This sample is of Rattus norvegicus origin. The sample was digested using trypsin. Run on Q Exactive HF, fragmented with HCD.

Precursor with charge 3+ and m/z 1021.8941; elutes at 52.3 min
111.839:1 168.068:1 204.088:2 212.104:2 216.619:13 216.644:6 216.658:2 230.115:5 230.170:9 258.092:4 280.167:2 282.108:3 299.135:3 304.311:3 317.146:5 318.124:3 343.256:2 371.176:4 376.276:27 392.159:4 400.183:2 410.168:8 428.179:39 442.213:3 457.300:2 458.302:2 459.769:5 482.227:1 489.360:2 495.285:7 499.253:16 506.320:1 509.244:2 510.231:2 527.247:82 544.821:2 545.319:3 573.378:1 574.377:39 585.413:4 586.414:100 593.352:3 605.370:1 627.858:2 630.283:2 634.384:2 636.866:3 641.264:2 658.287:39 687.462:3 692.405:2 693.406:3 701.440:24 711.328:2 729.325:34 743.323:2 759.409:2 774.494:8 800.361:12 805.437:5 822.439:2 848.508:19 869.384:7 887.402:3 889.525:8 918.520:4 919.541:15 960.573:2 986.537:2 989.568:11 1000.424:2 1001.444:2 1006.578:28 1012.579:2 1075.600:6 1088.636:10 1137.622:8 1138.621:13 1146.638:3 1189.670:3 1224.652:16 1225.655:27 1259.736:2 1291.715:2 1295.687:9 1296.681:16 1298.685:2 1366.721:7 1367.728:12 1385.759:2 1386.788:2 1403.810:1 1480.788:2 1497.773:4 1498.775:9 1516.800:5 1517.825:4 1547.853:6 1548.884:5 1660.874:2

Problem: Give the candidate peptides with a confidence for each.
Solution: (tmt)-LYQGNLAVTTLGSPC(cam)LAWDSLPTK(tmt)
Conf.: 0.99
Alternatives: none

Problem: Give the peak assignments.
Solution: 574.377 = y3, 376.276 = y1, 989.568 = b7, 1088.636 = b8, 1498.775 = y11-H2O, 230.170 = intact tag, 889.525 = y6, 774.494 = y5, 1075.600 = y7, 1547.853 = b13, 805.437 = b5, 1516.800 = y11, 918.520 = b6, 1146.638 = y8, 687.462 = y4, 1189.670 = b9, 1660.874 = y13, 634.384 = b3, 1386.788 = b11-NH3, 343.256 = b1, 1259.736 = y9, 1403.810 = b11, 506.320 = b2